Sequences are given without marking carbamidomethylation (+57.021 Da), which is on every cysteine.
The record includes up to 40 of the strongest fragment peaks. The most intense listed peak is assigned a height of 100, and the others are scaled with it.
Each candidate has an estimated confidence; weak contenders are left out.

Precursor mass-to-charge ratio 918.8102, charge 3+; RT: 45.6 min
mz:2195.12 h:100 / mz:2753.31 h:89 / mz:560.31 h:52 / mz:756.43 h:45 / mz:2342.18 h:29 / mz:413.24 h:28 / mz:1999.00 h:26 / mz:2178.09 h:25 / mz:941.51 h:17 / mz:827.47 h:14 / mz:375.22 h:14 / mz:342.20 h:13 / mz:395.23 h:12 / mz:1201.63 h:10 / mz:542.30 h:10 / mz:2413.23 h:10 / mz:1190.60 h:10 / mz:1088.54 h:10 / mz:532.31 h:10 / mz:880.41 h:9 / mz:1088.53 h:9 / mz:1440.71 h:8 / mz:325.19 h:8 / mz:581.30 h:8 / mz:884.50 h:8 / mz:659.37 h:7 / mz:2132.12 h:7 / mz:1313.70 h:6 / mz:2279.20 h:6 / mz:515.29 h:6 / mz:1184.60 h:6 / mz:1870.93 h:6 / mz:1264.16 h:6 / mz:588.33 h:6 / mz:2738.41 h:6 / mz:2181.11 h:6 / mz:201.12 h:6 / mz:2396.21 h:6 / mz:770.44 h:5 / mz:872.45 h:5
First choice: EVIAFPLNQQGQDLLM(+15.99)NAPANVLDK
Reliability: firm, 99%
Theoretical neutral mass: 2753.4058 Da | Mass error: +1.1 ppm | Matched intensity: 73% | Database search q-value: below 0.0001 | Protein: Aspartate--tRNA(Asp/Asn) ligase (aspS, Q9A734) | Species: Caulobacter vibrioides | Measured neutral mass: 2753.409 Da | Order not fixed by the main ion series: E1-I3, P6-L7, Q9-D13, N21-V22, L23-K25
What each peak is: 375.22 [y3]; 588.33 [y5]; 659.37 [y6]; 756.43 [y7]; 827.47 [y8]; 941.51 [y9]; 1088.54 [y10]; 1201.63 [y11]; 1870.93 [y17]; 2195.12 [y20]; 2342.18 [y21]; 2413.23 [y22]; 342.20 [b3]; 413.24 [b4]; 560.31 [b5]; 770.44 [b7]; 884.50 [b8]; 1440.71 [b13]; 1999.00 [b18]; 1184.60 [y11-17]; 2178.09 [y20-17]; 2396.21 [y22-17]; 395.23 [b4-18]; 542.30 [b5-18]; 201.12 [a2]; 532.31 [a5]

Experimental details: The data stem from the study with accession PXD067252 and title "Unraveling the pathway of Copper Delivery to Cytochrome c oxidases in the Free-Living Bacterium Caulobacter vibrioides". Organism: Caulobacter vibrioides NA1000. Experimental condition: strain: NA1000; material: whole cells. Digestion was done with trypsin. Instrument = timsTOF Pro.